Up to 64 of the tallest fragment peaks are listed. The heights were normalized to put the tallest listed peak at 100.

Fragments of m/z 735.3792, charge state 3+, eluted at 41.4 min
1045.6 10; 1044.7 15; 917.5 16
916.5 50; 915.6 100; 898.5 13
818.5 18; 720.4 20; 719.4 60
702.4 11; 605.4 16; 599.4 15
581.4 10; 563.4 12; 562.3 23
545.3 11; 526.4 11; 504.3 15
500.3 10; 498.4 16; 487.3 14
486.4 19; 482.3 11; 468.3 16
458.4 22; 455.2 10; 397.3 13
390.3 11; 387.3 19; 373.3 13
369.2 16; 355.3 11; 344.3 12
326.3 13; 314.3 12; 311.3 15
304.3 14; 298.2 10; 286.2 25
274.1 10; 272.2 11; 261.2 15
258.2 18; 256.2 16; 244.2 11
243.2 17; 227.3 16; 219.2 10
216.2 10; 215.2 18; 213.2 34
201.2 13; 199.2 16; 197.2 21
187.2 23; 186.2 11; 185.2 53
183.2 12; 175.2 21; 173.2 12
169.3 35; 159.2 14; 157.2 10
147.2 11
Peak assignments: y_1 at 175.2 | y_3 at 390.3 | y_4 at 504.3 | y_5 at 605.4 | y_6 at 719.4 | y_7 at 818.5 | y_8 at 915.6 | y_9 at 1044.7 | b_2 at 213.2 | b_3 at 314.3 | b_5 at 486.4 | b_6 at 599.4 | y_1-18 at 157.2 | y_2-17 at 272.2 | y_3-17 at 373.3 | y_6-17 at 702.4 | y_8-17 at 898.5 | b_4-18 at 397.3 | b_5-18 at 468.3 | a_2 at 185.2 | a_3 at 286.2 | a_4 at 387.3 | a_5 or y_8^2 at 458.4 | y_6 M+1 at 720.4 | y_8 M+1 at 916.5 | y_9 M+1 at 1045.6
ID: VLTTAILETSMEPVNTNTNR (99%)
Modified residues: none | Precursor mass error: +0.1 ppm | Matched intensity: 53% | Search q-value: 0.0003 | Protein's organism: Apis mellifera | Neutral mass: 2203.116 Da | Stretches of unproven order: V1-L2, T4-A5, L7-M11, T18-N19

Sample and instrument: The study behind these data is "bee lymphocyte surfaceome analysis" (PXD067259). The sample was obtained from Apis mellifera. The sample: material: hemocytes; extract: cell-surface tryptic shaving peptides. Proteins were cut into peptides with trypsin. Instrument: Orbitrap Exploris 240 (fragmentation by HCD). Fragment tolerance: 0.5 m/z.